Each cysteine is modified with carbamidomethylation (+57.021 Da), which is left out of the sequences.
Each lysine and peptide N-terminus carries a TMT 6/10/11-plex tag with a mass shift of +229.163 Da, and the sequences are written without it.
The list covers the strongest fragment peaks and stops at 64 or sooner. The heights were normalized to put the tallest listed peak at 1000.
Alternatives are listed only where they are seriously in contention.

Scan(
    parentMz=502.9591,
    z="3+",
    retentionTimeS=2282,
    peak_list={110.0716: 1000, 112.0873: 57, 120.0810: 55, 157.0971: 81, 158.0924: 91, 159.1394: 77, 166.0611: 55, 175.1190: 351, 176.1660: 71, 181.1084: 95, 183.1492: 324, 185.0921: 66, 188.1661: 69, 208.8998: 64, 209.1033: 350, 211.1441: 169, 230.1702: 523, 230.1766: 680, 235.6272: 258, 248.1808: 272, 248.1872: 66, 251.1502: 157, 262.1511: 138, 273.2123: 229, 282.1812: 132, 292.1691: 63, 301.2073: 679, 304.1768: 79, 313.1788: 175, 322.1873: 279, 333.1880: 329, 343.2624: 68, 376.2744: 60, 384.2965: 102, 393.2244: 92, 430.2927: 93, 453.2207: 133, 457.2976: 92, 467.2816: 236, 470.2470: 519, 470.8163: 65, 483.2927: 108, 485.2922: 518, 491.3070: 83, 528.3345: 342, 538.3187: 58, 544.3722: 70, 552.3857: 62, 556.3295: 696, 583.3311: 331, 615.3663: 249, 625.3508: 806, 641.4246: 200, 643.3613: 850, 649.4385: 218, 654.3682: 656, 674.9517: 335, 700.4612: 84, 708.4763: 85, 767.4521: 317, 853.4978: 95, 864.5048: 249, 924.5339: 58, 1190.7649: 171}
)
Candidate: APSASPLALHASR (99%)
Precursor mass error: +2.5 ppm
Share of listed intensity explained: 77%
Protein match: MICAL-like protein 1 (MICALL1, Q8N3F8)
Protein positions: 482-494
Observed mass: 1505.855 Da
Annotated peaks:
| m/z | ion |
|---|---|
| 175.1190 | y1 |
| 262.1511 | y2 |
| 333.1880 | y3 |
| 470.2470 | y4 |
| 235.6272 | y4²⁺ |
| 583.3311 | y5 |
| 292.1691 | y5²⁺ |
| 654.3682 | y6 |
| 767.4521 | y7 |
| 864.5048 | y8 |
| 301.2073 | b1 |
| 485.2922 | b3 |
| 556.3295 | b4 |
| 643.3613 | b5 |
| 853.4978 | b7 |
| 924.5339 | b8 |
| 158.0924 | y1-NH3 |
| 453.2207 | y4-NH3 |
| 467.2816 | b3-H2O |
| 538.3187 | b4-H2O |
| 625.3508 | b5-H2O |
| 273.2123 | a1 |
| 457.2976 | a3 |
| 528.3345 | a4 |
| 615.3663 | a5 |
| 157.0971 | internal PS-CO |
| 181.1084 | internal HA-CO |
| 183.1492 | internal PL-CO |
| 185.0921 | internal PS |
| 209.1033 | internal HA |
| 211.1441 | internal PL |
| 251.1502 | internal LH |
| 282.1812 | internal PLA |
| 322.1873 | internal ALH |
| 393.2244 | internal ALHA |
| 110.0716 | H immonium |
| 112.0873 | R-NH3 immonium |
| 230.1702 | cleaved tag |

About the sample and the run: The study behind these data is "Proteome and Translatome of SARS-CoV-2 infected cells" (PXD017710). This one is from Homo sapiens. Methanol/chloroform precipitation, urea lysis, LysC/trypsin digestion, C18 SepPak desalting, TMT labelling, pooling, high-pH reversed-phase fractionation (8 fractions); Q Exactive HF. The sample: run type: fraction series; material: cells; fraction: 8. Digestion protease: trypsin. The instrument was Q Exactive HF, and the fragmentation method was HCD.